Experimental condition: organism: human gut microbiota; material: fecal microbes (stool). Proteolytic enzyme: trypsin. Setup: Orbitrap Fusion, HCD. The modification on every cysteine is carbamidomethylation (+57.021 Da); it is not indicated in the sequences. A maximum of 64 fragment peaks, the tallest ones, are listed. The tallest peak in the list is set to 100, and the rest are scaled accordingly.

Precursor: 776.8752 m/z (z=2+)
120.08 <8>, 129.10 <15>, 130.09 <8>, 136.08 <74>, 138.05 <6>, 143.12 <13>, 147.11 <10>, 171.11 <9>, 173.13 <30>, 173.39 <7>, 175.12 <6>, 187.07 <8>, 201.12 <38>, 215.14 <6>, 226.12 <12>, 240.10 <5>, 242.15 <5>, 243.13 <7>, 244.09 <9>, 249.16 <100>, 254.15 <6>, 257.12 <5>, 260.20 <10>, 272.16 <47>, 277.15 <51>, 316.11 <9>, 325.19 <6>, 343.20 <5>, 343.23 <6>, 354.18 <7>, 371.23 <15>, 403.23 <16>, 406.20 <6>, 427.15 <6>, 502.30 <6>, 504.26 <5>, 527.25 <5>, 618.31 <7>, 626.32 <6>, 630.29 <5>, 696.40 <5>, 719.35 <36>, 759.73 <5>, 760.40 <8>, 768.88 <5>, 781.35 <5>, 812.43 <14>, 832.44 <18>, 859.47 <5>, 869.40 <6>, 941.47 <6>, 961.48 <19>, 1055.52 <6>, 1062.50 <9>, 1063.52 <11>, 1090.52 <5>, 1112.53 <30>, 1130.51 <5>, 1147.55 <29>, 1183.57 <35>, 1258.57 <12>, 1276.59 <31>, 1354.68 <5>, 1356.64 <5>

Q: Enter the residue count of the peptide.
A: Residues: 13.

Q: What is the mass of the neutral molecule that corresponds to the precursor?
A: 1551.736 Da, found by subtracting 1.00728 from the m/z and multiplying the difference by 2.

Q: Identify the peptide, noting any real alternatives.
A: YLEGEEITNDELK
Chance of being right: 99%
Could also be: nothing close

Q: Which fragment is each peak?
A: 249.16 [a(2)] | 136.08 [imm(Y)] | 277.15 [b(2)] | 719.35 [y(6)] | 1276.59 [y(11)] | 1147.55 [y(10)] | 961.48 [y(8)] | 832.44 [y(7)] | 371.23 [y(3)-18] | 129.10 [y(1)-18] | 1258.57 [y(11)-18] | 260.20 [y(2)] | 147.11 [y(1)] | 316.11 [internal EGE] | 130.09 [y(1)-17] | 187.07 [internal EG] | 618.31 [y(5)] | 243.13 [internal LE] | 406.20 [b(3)] | 215.14 [internal IT] | 504.26 [y(4)] | 1090.52 [y(9)]

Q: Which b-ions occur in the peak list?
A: b2 and b3.

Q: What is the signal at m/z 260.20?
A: The signal at m/z 260.20 is annotated y(2): the last 2 residues (LK), charge 1+.

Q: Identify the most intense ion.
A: Peak at m/z 249.16, assigned a(2): the first 2 residues (YL), charge 1+, minus CO.

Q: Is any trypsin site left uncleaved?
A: There are none.